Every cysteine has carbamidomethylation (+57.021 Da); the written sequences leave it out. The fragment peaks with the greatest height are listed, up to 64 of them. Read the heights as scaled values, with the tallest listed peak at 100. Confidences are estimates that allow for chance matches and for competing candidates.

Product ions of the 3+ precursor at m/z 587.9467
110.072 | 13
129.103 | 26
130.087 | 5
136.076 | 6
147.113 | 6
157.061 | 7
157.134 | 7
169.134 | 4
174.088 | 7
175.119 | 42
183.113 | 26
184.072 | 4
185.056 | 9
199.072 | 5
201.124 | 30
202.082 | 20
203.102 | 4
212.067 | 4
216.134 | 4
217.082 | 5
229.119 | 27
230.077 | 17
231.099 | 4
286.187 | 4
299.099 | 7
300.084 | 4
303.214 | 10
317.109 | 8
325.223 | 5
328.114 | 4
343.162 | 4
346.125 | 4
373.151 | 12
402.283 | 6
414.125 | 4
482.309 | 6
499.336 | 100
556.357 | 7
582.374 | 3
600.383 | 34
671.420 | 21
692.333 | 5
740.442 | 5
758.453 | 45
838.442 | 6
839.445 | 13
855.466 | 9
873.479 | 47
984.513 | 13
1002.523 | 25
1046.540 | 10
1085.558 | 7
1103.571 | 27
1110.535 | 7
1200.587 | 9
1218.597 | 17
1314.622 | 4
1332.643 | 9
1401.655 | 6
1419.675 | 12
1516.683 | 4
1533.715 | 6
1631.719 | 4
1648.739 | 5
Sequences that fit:
#1 LDNSNDTEDSATPVKR (confidence 0.99)
Molecular formula: C70H116N22O31; Monoisotopic mass: 1760.8177 Da; Bonds covered: 15 of 15; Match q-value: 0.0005; Neutral mass: 1760.818 Da; Stretches of unproven order: none
Explained peaks: 175.119: y1 +R | 303.214: y2 +K | 402.283: y3 +V | 499.336: y4 +P | 600.383: y5 +T | 671.420: y6 +A | 758.453: y7 +S | 873.479: y8 +D | 1002.523: y9 +E | 1103.571: y10 +T | 1218.597: y11 +D | 1332.643: y12 +N | 1419.675: y13 +S | 1533.715: y14 +N | 1648.739: y15 +D | 229.119: b2 +LD | 343.162: b3 +N | 286.187: y2-NH3 | 482.309: y4-NH3 | 582.374: y5-H2O | 740.442: y7-H2O | 855.466: y8-H2O | 984.513: y9-H2O | 1085.558: y10-H2O | 1200.587: y11-H2O | 1314.622: y12-H2O | 1401.655: y13-H2O | 1516.683: y14-NH3 | 1631.719: y15-NH3 | 201.124: a2 | 174.088: int NS-CO | 184.072: int NS-H2O | 199.072: int DT-H2O | 202.082: int NS | 203.102: int TE-CO | 217.082: int DT | 230.077: int DN | 231.099: int TE | 299.099: int DNS-H2O | 317.109: int DNS | 325.223: int PVK | 328.114: int DTE-H2O | 346.125: int DTE

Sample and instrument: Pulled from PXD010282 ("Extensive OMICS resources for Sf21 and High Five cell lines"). Species in the dataset: Spodoptera frugiperda and Trichoplusia ni. Conditions of this sample: strain: Sf21; material: cells; extract: tryptic peptides, high pH reversed-phase prefractionated; method: MaxQuant Andromeda peak list, HCD FTMS. Protein cleavage by trypsin. Fragments with a clear isotope pattern were recalculated as singly charged ions.